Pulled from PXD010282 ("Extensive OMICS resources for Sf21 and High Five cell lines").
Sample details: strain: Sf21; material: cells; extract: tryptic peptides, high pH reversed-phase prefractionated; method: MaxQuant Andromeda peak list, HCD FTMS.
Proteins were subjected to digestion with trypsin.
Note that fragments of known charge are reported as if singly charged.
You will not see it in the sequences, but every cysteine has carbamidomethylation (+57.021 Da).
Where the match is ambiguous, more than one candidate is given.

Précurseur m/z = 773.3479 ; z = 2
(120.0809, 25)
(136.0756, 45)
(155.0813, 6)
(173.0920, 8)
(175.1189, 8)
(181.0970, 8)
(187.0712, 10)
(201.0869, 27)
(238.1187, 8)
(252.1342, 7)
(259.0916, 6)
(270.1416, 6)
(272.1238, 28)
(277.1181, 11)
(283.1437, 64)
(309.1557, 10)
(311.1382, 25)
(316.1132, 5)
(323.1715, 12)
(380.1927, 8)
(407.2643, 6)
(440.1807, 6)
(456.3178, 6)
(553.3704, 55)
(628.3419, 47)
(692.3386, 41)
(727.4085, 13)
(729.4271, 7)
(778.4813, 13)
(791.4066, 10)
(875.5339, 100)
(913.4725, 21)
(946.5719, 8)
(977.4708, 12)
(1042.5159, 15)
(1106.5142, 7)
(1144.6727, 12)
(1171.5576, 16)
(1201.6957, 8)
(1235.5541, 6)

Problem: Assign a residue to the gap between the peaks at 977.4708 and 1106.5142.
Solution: A difference of 129.0434 is observed; it matches glutamate (E), residue mass 129.0426.

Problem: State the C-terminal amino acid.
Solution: Arginine (R).

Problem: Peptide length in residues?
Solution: 13 amino acid residues.

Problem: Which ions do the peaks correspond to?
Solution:
175.12,y1
692.34,y6
791.41,y7
977.47,y9
1106.51,y10
1235.55,y11
311.14,b2
440.18,b3
628.34,y6-CH4SO
727.41,y7-CH4SO
913.47,y9-CH4SO
1042.52,y10-CH4SO
1171.56,y11-CH4SO
283.14,a2
316.11,int EEG
120.08,Imm-F
136.08,Imm-Y

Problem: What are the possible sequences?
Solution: YFEEGEVPSM[+15.9949]SVR
Estimated confidence: 99%

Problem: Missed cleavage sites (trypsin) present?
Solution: Count: 0.

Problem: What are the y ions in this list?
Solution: y1, y6, y7, y9, y10 and y11.

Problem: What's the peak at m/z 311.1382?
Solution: The ion b2 accounts for m/z 311.1382: the first 2 residues (YF), charge 1+.